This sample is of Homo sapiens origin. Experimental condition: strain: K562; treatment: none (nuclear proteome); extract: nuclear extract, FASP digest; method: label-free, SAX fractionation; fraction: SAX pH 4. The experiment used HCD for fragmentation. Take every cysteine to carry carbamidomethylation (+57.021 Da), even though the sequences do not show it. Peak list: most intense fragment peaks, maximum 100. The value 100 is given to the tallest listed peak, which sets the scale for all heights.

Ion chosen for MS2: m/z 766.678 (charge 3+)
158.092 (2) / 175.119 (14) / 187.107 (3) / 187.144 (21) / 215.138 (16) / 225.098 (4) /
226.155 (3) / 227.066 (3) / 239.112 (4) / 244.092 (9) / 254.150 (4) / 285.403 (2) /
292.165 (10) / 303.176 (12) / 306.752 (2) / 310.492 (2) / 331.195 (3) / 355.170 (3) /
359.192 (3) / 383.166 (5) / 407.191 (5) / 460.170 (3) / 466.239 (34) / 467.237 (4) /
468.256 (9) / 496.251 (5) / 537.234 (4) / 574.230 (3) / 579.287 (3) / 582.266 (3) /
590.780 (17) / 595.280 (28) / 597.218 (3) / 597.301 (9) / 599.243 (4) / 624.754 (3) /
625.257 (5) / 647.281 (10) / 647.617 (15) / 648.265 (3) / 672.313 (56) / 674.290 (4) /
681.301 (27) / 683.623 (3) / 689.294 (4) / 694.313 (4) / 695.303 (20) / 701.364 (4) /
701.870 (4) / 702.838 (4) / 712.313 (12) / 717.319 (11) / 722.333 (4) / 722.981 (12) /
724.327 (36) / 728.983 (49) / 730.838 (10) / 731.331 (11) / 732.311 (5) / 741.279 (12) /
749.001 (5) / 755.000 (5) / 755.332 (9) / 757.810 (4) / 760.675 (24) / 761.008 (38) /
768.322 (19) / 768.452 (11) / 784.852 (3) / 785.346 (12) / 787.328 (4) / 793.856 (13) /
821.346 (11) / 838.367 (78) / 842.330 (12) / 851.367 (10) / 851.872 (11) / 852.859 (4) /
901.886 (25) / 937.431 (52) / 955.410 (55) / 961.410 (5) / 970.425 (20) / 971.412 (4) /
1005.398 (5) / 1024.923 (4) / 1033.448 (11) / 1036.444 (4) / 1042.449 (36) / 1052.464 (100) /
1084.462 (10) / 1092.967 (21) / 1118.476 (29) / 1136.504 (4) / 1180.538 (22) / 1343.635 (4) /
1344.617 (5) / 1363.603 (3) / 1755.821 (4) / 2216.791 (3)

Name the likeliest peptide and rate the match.
ITGSHTDQDYKDVNEEYGAR, 0.99

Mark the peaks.
m/z 175.119: y1
m/z 303.176: y3
m/z 466.239: y4
m/z 595.280: y5
m/z 724.327: y6
m/z 838.367: y7
m/z 937.431: y8
m/z 1052.464: y9
m/z 1180.538: y10
m/z 590.780: y10^2
m/z 1343.635: y11
m/z 672.313: y11^2
m/z 793.856: y13^2
m/z 851.367: y14^2
m/z 901.886: y15^2
m/z 970.425: y16^2
m/z 1042.449: y18^2
m/z 695.303: y18^3
m/z 1092.967: y19^2
m/z 728.983: y19^3
m/z 215.138: b2
m/z 359.192: b4
m/z 496.251: b5
m/z 597.301: b6
m/z 712.313: b7
m/z 955.410: b9
m/z 1118.476: b10
m/z 681.301: b12^2
m/z 730.838: b13^2
m/z 158.092: y1-NH3
m/z 821.346: y7-NH3
m/z 582.266: y10-NH3^2
m/z 784.852: y13-H2O^2
m/z 785.346: y13-NH3^2
m/z 961.410: y16-H2O^2
m/z 1033.448: y18-H2O^2
m/z 1084.462: y19-NH3^2
m/z 254.150: b3-H2O
m/z 579.287: b6-H2O
m/z 694.313: b7-H2O
m/z 722.333: b13-NH3^2
m/z 187.144: a2
m/z 331.195: a4
m/z 468.256: a5
m/z 760.675: parent-H2O^3
m/z 761.008: parent-NH3^3
m/z 225.098: int. SH
m/z 239.112: int. HT
m/z 244.092: int. DQ
m/z 292.165: int. YK
m/z 383.166: int. TGSH
m/z 407.191: int. DYK
m/z 851.872: y14^2 13C